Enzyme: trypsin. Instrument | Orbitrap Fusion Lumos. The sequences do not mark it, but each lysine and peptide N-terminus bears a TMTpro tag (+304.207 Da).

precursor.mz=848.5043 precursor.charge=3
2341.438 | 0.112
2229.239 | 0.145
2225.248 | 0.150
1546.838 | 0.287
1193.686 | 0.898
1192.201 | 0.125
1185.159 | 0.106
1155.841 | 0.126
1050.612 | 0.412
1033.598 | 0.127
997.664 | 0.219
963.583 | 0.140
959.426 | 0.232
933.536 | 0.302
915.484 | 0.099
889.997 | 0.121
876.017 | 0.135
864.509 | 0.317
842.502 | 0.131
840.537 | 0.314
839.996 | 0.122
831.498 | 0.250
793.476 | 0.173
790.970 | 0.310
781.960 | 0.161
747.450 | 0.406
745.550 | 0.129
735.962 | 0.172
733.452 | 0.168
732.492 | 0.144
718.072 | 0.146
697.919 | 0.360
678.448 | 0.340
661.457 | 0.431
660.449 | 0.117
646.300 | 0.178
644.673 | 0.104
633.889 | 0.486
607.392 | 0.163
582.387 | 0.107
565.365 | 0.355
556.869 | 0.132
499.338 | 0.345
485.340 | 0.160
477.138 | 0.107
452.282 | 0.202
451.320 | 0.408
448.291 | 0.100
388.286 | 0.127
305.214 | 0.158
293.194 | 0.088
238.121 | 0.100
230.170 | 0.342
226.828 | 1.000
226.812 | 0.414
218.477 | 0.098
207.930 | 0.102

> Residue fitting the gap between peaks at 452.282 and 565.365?
Taking the difference yields 113.083, in agreement with leucine or isoleucine (L/I), residue mass 113.084.

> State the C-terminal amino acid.
It is lysine (K).

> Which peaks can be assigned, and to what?
y1 451.320
y3 678.448
y4 793.476
y5 864.509
y6 963.583
y7 1050.612
y12 1546.838
b1 452.282
b2 565.365
b3 997.664
b3(2+) 499.338
b6(2+) 633.889
b7(2+) 697.919
b8(2+) 747.450
b9(2+) 790.970
b11(2+) 876.017
b12(2+) 933.536
y7-17 1033.598
b9-18(2+) 781.960
b10-18(2+) 831.498
p-18(3+) 842.502
intact tag 305.214

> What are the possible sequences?
FLKPGDQVSVADLNK
Posterior probability: 0.99

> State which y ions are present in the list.
y1, y3, y4, y5, y6, y7 and y12.

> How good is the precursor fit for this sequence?
Theoretical m/z = 848.5053, thus error = -1.2 ppm.

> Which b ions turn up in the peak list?
b1, b2, b3, b6, b7, b8, b9, b11 and b12.

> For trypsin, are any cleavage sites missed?
No missed sites.